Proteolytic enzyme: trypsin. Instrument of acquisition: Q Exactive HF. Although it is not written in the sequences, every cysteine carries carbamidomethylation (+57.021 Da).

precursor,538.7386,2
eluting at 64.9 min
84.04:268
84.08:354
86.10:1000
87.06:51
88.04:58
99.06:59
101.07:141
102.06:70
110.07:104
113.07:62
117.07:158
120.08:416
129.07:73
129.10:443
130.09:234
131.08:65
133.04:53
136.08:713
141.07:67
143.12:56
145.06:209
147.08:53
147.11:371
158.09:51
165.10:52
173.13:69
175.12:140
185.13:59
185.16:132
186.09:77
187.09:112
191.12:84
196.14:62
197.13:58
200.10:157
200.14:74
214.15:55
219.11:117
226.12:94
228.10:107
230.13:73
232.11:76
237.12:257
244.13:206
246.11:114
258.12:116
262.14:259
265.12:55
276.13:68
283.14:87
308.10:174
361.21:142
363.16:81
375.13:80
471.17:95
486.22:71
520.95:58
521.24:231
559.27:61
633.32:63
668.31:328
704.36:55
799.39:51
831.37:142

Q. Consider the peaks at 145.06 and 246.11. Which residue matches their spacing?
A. Observed difference: 101.05. Matching residue: threonine (T). Residue mass: 101.05.

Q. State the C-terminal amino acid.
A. K (lysine).

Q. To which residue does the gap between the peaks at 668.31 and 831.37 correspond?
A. The gap comes to 163.06. The residue that fits is tyrosine (Y), residue mass 163.06.

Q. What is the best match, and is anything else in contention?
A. SGTYFCVDK
Probability correct: 99%
Alternatives: -

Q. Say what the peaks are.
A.
mz,ion
84.08,imm K-NH3
88.04,imm D
117.07,a2
120.08,imm F
129.10,y1-H2O
130.09,y1-NH3
133.04,imm C(cam)
136.08,imm Y
145.06,b2
147.11,y1
228.10,b3-H2O
244.13,y2-H2O
246.11,b3
262.14,y2
361.21,y3
375.13,CVD internal
471.17,YFC internal
486.22,y8-H2O 2+
521.24,y4
668.31,y5
831.37,y6